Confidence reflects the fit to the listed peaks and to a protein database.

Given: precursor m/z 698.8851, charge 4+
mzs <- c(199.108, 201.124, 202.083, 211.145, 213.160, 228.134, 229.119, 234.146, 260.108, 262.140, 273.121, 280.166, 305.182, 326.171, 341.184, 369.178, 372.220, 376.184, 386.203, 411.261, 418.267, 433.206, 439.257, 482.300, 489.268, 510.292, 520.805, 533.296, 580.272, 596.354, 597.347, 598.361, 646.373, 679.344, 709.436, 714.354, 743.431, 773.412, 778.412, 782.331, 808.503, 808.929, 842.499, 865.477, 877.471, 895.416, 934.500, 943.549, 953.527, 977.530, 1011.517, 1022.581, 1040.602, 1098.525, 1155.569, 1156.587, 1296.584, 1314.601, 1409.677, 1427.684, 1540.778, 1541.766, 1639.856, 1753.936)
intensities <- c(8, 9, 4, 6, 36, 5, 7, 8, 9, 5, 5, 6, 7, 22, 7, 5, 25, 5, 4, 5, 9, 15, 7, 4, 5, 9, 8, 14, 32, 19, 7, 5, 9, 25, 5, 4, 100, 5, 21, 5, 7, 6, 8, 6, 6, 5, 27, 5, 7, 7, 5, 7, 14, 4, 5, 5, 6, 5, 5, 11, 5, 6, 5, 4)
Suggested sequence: IVISNAFIDLHEASELPTVPIDLASK - strong, 90%
PTMs: none
Calculated monoisotopic mass: 2791.5008 Da
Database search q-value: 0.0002
Labelled peaks: 234.15 (y2), 305.18 (y3), 418.27 (y4), 533.30 (y5), 646.37 (y6), 743.43 (y7), 372.22 (y7^2), 842.50 (y8), 943.55 (y9), 1040.60 (y10), 520.81 (y10^2), 213.16 (b2), 598.36 (b6), 1639.86 (b15), 201.12 (y4-NH3^2), 1022.58 (y10-H2O), 510.29 (b5-NH3), 199.11 (int(PT)), 202.08 (int(SN)), 211.15 (int(LP)), 229.12 (int(ID)), 273.12 (int(SNA)), 326.17 (int(PID)), 386.20 (int(ISNA)), 411.26 (int(LPTV)), 439.26 (int(PIDL))
Another precursor seems to contribute: GMAMNLDVDNVGVVVFGNDK/3 at m/z 698.67, with 260.11 (b3), 262.14 (y2), 376.18 (y3), 433.21 (y4), 580.27 (y5), 679.34 (y6), 778.41 (y7), 934.50 (y9)

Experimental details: The digesting enzyme was trypsin. Precursor fragmentation: HCD.